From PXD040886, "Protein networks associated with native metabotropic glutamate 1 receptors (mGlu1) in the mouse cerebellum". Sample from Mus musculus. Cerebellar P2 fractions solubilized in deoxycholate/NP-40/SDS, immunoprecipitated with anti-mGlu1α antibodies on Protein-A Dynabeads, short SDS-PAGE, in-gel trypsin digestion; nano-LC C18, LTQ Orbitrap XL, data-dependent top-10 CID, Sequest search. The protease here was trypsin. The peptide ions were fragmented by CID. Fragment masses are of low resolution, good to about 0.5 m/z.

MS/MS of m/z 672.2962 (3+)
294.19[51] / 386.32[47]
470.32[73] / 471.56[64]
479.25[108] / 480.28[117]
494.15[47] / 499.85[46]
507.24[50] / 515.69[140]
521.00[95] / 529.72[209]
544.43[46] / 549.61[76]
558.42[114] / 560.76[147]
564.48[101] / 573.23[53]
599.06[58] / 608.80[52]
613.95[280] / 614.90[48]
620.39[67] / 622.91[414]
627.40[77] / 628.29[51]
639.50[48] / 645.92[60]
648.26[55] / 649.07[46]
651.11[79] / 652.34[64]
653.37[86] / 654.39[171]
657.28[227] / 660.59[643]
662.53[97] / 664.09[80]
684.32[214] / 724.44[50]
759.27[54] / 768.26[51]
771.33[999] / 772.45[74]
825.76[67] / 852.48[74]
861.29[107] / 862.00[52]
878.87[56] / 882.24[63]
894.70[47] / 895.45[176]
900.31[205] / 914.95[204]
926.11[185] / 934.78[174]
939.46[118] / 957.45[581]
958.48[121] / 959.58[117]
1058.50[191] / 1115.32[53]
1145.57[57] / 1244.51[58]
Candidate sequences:
  VSAVHTEGNYGESGM(+15.99)DAFK, probability 0.99
Chemical formula: C85H127N23O32S
Monoisotopic mass: 2013.8738 Da
Error: -3.5 ppm
Backbone bonds with an ion: 13 of 18
Protein: Metabotropic glutamate receptor 1 (Grm1, P97772)
Residues: 227-245
Species: Mus musculus
Measured neutral mass: 2013.867 Da
Order taken from the database: V1-S2, A3-H5, T6-E7, G8-N9
Peak assignments: {"294.19": "y2", "386.32": "y7^2", "479.25": "y9^2", "480.28": "y4", "494.15": "b5", "521.00": "b10-H2O^2", "529.72": "b10^2", "558.42": "b11^2", "560.76": "y10^2", "608.80": "y11-H2O^2", "613.95": "b12-H2O^2", "622.91": "b12^2", "627.40": "y5", "657.28": "b13-H2O^2", "684.32": "y6", "724.44": "b7", "768.26": "b15^2", "771.33": "y7", "772.45": "y7 13C", "825.76": "b16^2", "861.29": "b17^2", "895.45": "b9", "900.31": "y8", "914.95": "y17^2", "926.11": "b18-H2O^2", "934.78": "b18^2", "957.45": "y9", "1058.50": "b10", "1244.51": "b12"}